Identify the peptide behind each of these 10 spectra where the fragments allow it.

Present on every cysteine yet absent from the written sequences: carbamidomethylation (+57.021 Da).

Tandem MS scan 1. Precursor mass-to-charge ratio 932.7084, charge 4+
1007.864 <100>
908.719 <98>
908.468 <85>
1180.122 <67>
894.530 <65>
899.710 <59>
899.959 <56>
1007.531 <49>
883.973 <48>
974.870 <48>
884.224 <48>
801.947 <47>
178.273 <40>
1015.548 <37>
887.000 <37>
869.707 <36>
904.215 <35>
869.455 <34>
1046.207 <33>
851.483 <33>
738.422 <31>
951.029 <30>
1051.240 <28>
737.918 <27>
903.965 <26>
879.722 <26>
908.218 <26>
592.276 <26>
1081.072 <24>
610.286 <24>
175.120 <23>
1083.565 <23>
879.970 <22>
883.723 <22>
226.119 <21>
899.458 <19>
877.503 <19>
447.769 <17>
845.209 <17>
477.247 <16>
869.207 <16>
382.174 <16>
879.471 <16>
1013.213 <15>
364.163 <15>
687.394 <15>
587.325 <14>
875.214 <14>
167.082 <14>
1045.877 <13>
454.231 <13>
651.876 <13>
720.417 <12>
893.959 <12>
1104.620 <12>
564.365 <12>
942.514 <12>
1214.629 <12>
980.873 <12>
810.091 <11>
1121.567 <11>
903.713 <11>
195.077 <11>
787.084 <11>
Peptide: not identified

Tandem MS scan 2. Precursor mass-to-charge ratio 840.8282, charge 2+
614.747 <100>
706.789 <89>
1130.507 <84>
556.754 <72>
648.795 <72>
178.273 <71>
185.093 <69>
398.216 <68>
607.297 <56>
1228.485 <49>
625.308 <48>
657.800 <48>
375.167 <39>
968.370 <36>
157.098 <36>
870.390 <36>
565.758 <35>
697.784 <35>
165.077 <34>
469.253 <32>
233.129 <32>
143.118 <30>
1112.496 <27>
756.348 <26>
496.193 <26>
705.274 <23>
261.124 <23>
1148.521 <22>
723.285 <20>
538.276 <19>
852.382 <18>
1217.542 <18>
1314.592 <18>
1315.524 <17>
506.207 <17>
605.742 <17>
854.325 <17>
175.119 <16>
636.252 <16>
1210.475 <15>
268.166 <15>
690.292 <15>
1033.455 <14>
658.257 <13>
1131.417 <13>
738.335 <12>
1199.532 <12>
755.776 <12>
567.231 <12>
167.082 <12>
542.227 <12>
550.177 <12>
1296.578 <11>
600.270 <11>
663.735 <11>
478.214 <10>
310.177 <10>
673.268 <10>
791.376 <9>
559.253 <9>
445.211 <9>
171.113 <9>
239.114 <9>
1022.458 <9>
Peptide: GLPSPYNMSS(ph)APGS(ph)R 80% / GLPSPYNMS(ph)SAPGS(ph)R 20%
These differ only in where the modification sits.
Labelled peaks (best match): 143.118 is a2, 171.113 is b2, 175.119 is y1, 268.166 is b3, 375.167 is internal-PYN, 398.216 is y4-H3PO4, 445.211 is internal-PSPY, 469.253 is y5-H3PO4, 496.193 is y4, 506.207 is internal-PYNM, 559.253 is internal-PSPYN, 567.231 is y5, 614.747 is y11-H3PO4++, 636.252 is y6-H3PO4, 658.257 is y12-H3PO4++, 663.735 is y11++, 690.292 is internal-PSPYNM, 706.789 is y13-H3PO4++, 723.285 is y7-H3PO4, 755.776 is y13++, 854.325 is y8-H3PO4, 968.370 is y9-H3PO4, 1228.485 is y11-H3PO4, 1315.524 is y12-H3PO4

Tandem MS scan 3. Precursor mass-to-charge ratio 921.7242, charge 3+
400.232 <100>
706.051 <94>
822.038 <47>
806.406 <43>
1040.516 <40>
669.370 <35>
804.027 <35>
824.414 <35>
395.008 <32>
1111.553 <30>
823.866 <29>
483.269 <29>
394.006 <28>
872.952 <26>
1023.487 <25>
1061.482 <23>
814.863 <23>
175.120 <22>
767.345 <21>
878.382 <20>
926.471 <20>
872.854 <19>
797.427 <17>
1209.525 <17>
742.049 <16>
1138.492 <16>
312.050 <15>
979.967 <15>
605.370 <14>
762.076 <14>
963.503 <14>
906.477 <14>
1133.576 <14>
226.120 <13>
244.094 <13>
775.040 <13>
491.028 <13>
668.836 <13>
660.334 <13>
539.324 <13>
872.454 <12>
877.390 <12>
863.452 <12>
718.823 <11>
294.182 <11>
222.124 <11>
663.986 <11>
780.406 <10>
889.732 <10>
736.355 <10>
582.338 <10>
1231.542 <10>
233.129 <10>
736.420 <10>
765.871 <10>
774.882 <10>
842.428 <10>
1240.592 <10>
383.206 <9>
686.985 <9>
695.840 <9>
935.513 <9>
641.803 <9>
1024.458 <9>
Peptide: no confident match

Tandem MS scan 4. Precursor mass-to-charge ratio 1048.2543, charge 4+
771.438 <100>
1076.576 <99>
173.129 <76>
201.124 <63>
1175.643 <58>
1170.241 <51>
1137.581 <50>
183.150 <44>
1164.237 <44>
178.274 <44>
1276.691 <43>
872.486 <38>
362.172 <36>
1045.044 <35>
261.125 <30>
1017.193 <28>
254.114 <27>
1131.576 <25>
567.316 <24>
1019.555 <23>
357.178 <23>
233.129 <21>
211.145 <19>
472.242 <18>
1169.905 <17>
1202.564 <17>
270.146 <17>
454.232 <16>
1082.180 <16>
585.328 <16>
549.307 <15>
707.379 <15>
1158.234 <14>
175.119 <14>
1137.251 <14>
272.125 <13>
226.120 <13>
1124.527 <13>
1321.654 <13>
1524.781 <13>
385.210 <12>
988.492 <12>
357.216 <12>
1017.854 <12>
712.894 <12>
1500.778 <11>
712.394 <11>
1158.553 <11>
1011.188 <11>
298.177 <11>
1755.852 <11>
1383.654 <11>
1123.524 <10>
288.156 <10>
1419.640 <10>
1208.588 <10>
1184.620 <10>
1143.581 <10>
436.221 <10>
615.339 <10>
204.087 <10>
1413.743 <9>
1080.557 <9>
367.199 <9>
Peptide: no confident match

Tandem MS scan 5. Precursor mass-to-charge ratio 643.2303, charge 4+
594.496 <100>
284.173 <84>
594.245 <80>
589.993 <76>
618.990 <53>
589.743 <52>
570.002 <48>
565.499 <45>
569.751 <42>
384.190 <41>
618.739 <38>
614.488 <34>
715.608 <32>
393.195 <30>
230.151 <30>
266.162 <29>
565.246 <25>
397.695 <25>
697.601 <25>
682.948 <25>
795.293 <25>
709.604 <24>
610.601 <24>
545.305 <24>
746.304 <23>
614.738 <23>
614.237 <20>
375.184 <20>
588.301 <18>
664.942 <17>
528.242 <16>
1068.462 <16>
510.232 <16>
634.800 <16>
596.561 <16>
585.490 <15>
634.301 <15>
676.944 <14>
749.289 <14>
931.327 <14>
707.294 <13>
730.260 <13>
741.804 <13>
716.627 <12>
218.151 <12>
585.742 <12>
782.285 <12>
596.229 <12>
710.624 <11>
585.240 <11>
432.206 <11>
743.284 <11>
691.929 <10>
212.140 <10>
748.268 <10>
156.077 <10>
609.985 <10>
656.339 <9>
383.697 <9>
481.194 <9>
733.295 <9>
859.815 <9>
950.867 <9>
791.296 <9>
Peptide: none found

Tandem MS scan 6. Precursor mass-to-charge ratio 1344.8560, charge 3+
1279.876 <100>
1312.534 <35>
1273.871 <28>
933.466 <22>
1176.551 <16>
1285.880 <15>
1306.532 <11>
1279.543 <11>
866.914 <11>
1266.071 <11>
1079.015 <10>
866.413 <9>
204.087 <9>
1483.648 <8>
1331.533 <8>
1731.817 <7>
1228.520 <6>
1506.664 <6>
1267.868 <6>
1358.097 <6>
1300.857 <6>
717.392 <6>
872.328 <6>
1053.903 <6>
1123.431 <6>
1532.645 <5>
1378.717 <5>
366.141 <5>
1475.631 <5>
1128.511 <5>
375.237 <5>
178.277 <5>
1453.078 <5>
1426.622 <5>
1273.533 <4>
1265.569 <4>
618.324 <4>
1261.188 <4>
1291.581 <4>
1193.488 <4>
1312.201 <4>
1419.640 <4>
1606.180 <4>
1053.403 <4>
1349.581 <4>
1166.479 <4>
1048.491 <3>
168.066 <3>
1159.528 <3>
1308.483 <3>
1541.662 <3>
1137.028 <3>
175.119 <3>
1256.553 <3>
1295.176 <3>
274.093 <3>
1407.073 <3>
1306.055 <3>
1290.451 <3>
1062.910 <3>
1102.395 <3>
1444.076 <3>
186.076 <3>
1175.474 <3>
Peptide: unidentified

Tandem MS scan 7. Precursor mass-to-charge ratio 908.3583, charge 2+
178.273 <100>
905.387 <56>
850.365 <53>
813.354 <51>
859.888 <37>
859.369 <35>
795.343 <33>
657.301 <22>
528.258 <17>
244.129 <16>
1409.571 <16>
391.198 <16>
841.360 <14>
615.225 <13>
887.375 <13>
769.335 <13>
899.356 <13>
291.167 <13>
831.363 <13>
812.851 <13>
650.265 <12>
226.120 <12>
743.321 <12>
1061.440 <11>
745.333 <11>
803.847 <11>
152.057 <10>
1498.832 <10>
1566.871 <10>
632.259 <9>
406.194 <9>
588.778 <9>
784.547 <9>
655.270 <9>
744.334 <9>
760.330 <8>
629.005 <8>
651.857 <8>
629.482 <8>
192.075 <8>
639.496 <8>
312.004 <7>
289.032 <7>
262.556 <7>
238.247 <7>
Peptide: KFDHESS(ph)PGTDEDKSG 90%
Chemical formula: C71H107N20O34P | Theoretical neutral mass: 1814.6996 Da
Labelled peaks: 244.129 is internal-DK, 291.167 is y3, 391.198 is b3, 406.194 is y4, 528.258 is b4, 615.225 is internal-PGTDED, 632.259 is y6-H2O, 650.265 is y6, 657.301 is b5, 744.334 is b6, 813.354 is b7-H3PO4, 859.369 is precursor-H3PO4++, 887.375 is y9-H2O, 899.356 is precursor-H2O++, 905.387 is y9, 1061.440 is y11-H3PO4

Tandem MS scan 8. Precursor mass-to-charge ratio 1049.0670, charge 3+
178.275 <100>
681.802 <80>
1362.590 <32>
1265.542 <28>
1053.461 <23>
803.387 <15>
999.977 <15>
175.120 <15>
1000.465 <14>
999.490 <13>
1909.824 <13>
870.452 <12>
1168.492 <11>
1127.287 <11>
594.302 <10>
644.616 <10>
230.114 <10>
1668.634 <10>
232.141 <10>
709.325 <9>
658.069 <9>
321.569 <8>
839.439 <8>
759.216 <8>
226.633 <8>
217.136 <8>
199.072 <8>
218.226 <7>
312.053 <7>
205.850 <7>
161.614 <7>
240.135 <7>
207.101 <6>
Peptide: not identified

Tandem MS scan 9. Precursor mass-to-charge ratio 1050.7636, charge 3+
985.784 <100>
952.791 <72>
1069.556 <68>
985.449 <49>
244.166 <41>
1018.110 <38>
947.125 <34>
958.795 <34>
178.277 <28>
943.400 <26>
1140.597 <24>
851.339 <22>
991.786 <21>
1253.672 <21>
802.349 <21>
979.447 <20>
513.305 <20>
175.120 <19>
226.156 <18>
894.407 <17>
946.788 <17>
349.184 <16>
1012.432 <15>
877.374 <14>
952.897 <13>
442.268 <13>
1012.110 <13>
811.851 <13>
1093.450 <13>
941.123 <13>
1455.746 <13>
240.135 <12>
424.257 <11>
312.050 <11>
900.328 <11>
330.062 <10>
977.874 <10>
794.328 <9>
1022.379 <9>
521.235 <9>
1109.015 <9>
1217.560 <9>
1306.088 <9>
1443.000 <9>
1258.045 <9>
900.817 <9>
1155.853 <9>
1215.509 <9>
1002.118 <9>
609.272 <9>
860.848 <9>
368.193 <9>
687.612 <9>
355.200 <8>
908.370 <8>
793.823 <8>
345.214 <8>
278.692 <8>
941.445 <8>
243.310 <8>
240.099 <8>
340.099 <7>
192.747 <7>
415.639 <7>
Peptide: unassigned

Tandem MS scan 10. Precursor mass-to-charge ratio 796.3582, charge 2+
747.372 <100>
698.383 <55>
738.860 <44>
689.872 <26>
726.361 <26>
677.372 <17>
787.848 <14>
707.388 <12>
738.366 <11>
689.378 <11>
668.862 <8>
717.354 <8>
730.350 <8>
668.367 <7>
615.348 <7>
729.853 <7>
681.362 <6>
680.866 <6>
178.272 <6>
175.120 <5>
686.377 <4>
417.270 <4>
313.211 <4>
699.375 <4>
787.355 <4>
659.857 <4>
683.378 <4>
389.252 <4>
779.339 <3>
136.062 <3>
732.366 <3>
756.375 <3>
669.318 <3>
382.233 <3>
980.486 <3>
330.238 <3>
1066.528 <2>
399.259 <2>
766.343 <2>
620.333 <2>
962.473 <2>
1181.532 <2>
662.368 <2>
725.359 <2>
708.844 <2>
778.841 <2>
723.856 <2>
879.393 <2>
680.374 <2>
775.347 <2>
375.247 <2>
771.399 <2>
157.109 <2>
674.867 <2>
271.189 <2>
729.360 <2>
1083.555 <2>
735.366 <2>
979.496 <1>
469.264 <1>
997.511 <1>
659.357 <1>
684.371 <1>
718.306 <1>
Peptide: RRS(ph)SRSS(ph)PELTR 45% / RRSS(ph)RSS(ph)PELTR 35% / RRS(ph)SRS(ph)SPELTR 10% / RRSS(ph)RS(ph)SPELTR 5%
These differ only in where the modification sits.
Labelled peaks (best match): 157.109 is y1-H2O, 175.120 is y1, 313.211 is b2, 382.233 is b3-H3PO4, 389.252 is y3, 469.264 is b4-H3PO4, 615.348 is y5, 669.318 is y11-H3PO4++, 684.371 is y6-H3PO4, 718.306 is y11++, 747.372 is precursor-H3PO4++, 771.399 is y7-H3PO4, 787.355 is precursor-H2O++, 787.848 is precursor-NH3++, 879.393 is b7-H3PO4, 1181.532 is y10-H3PO4

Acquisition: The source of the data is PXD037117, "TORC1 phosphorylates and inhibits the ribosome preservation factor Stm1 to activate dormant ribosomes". The study covers Saccharomyces cerevisiae and Homo sapiens. The instrument was Orbitrap Fusion Lumos.